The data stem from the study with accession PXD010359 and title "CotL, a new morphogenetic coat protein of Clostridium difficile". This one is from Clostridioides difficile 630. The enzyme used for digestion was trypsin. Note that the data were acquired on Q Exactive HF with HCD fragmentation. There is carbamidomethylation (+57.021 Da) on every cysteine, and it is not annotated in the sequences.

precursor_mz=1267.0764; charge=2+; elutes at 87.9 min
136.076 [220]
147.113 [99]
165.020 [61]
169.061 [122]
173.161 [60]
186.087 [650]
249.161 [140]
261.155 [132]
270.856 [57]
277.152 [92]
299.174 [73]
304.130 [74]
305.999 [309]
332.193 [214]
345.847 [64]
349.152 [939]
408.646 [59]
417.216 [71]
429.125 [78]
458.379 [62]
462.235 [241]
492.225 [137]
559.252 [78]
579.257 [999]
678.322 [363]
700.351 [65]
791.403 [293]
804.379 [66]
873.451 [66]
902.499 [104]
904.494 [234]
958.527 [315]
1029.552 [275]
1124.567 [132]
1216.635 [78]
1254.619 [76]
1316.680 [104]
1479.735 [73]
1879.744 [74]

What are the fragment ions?
579.257 y6
349.152 b3
186.087 b2
678.322 y7
791.403 y8
462.235 b4
904.494 y9
136.076 imm Y
332.193 y4
249.161 int. YI-CO
492.225 y5
1124.567 y11
261.155 y3
169.061 b2-NH3
147.113 y1
277.152 int. YI

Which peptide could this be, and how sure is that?
GQYILNMDSEEEGYLLVSCAGGK
ID confidence: very high

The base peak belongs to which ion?
The peak at m/z 579.257 belongs to y6, i.e. the last 6 residues (SCAGGK), charge 1+.

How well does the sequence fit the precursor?
Using the theoretical m/z of 1267.0829, one obtains an error of -5.1 ppm.